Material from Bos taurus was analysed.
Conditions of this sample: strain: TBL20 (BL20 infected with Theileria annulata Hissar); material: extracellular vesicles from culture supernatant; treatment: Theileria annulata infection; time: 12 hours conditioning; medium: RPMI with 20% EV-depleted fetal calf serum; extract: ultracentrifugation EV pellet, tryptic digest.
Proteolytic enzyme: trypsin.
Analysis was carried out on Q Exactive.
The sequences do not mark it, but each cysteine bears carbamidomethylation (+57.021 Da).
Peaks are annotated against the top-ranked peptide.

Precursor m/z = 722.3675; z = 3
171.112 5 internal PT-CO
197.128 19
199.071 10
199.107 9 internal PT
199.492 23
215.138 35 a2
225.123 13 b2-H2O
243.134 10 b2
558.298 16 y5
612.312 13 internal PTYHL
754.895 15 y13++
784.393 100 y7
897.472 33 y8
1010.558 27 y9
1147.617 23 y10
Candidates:
#1 ELESPTPTYHLIPEASQPR | very likely, 90%
Elemental formula: C96H149N25O32
Precursor error: +0.3 ppm
Bond coverage: 7 of 18
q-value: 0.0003
Protein: Y+L amino acid transporter 2 (SLC7A6, F1MDA3)
Position in protein: 5-23
Protein's organism: Bos taurus
Order not shown by the fragments: E1-L2, E3-T6, P7-Y9, P13-E14, A15-R19